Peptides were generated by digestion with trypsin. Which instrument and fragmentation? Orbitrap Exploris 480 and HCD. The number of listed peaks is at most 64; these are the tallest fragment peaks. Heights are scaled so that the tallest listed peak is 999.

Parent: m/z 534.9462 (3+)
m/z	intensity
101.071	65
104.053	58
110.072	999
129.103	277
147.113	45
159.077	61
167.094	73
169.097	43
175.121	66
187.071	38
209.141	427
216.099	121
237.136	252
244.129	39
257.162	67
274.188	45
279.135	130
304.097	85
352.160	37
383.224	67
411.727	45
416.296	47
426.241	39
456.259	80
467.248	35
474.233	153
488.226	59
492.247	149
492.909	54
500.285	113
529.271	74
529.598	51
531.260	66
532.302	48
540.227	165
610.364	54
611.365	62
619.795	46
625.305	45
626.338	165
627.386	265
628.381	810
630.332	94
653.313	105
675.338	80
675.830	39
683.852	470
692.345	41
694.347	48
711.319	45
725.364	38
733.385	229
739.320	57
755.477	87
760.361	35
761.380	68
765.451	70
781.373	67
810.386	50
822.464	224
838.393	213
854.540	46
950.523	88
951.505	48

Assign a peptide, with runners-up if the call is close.
HVDGMLQGHPDRLK (confidence 99%)

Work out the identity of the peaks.
y1 147.113
y3 416.296
y5 628.381
y6 765.451
y6++ 383.224
y7 822.464
y8 950.523
y9++ 532.302
y11++ 626.338
y12++ 683.852
y13++ 733.385
b2 237.136
b3 352.160
b5 540.227
b6 653.313
b7 781.373
b8 838.393
b9++ 488.226
y1-H2O 129.103
y4-H2O++ 257.162
y5-H2O 610.364
y8-NH3++ 467.248
y12-NH3++ 675.338
a2 209.141
precursor-NH3+++ 529.271
internal DGM 304.097
imm. Q 101.071
imm. M 104.053
imm. H 110.072

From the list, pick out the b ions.
b2, b3, b5, b6, b7, b8 and b9.

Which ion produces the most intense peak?
m/z 110.072 is assigned as imm. H, that is, the immonium ion of histidine.

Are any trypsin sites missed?
The number of missed sites is 1: after R12.